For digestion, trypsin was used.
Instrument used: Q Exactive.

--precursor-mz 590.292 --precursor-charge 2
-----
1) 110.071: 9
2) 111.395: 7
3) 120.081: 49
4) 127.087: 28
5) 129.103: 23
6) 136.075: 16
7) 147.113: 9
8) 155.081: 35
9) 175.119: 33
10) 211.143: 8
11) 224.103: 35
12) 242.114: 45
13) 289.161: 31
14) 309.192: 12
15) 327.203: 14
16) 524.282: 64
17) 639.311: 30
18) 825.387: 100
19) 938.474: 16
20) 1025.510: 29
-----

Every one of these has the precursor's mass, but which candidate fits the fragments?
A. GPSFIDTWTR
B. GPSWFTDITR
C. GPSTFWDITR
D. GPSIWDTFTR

D, which is GPSIWDTFTR. Counting the matched b and y ions gives 5 for A, 5 for B, 5 for C and 8 for D.

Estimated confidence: firm, 99%
Marked peaks: [(825.39, "y6"), (524.28, "y4"), (120.08, "imm F"), (242.11, "b3"), (155.08, "b2"), (224.10, "b3-H2O"), (175.12, "y1"), (639.31, "y5"), (1025.51, "y8"), (127.09, "a2"), (938.47, "y7")]